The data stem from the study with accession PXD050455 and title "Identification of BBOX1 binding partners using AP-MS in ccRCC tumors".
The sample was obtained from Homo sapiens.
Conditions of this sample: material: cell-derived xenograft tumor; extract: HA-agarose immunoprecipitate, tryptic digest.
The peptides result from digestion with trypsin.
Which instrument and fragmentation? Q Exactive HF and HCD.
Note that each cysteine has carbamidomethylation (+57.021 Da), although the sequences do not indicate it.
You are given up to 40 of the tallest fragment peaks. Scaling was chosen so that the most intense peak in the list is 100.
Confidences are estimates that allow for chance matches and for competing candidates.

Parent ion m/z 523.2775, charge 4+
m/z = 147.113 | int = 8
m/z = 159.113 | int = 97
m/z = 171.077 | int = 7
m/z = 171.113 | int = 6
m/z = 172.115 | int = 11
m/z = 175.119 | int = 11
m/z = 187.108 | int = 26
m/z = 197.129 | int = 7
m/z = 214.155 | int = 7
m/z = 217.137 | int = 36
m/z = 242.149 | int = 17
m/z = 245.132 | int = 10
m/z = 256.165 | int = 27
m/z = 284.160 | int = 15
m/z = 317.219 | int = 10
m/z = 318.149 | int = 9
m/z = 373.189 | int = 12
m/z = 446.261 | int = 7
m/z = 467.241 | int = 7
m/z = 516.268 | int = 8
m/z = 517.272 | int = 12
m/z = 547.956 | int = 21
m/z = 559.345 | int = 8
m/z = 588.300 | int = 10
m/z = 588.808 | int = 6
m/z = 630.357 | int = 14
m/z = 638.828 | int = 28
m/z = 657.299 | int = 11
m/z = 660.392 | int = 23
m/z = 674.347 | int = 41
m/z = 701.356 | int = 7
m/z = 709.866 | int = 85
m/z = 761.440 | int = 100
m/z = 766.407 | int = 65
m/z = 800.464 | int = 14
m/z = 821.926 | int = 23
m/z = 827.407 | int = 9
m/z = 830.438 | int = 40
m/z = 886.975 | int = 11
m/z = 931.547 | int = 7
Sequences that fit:
1) SVMLQIAATELEKEESRR (prob. 99%)
Modified residues: none; Formula: C87H152N26O31S; Explained intensity: 65%; Cleavages seen: 10 of 17; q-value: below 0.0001; Measured neutral mass: 2089.081 Da; Order not fixed by the main ion series: S1-V2, E10-L11, E12-R17
Peak assignments:
m/z = 147.113 | int = 8 | label = ?
m/z = 159.113 | int = 97 | label = a2
m/z = 171.077 | int = 7 | label = ?
m/z = 171.113 | int = 6 | label = ?
m/z = 172.115 | int = 11 | label = ?
m/z = 175.119 | int = 11 | label = y1
m/z = 187.108 | int = 26 | label = b2
m/z = 197.129 | int = 7 | label = ?
m/z = 214.155 | int = 7 | label = internal LQ-CO
m/z = 217.137 | int = 36 | label = internal ML-CO
m/z = 242.149 | int = 17 | label = internal LQ
m/z = 245.132 | int = 10 | label = internal ML
m/z = 256.165 | int = 27 | label = internal IAA
m/z = 284.160 | int = 15 | label = ?
m/z = 317.219 | int = 10 | label = ?
m/z = 318.149 | int = 9 | label = b3
m/z = 373.189 | int = 12 | label = internal MLQ
m/z = 446.261 | int = 7 | label = ?
m/z = 467.241 | int = 7 | label = y7(2+)
m/z = 516.268 | int = 8 | label = ?
m/z = 517.272 | int = 12 | label = ?
m/z = 547.956 | int = 21 | label = ?
m/z = 559.345 | int = 8 | label = ?
m/z = 588.300 | int = 10 | label = y9(2+)
m/z = 588.808 | int = 6 | label = ?
m/z = 630.357 | int = 14 | label = ?
m/z = 638.828 | int = 28 | label = y10(2+)
m/z = 657.299 | int = 11 | label = ?
m/z = 660.392 | int = 23 | label = ?
m/z = 674.347 | int = 41 | label = y11(2+)
m/z = 701.356 | int = 7 | label = y12-NH3(2+)
m/z = 709.866 | int = 85 | label = y12(2+)
m/z = 761.440 | int = 100 | label = ?
m/z = 766.407 | int = 65 | label = y13(2+)
m/z = 800.464 | int = 14 | label = ?
m/z = 821.926 | int = 23 | label = y14-NH3(2+)
m/z = 827.407 | int = 9 | label = ?
m/z = 830.438 | int = 40 | label = y14(2+)
m/z = 886.975 | int = 11 | label = y15(2+)
m/z = 931.547 | int = 7 | label = ?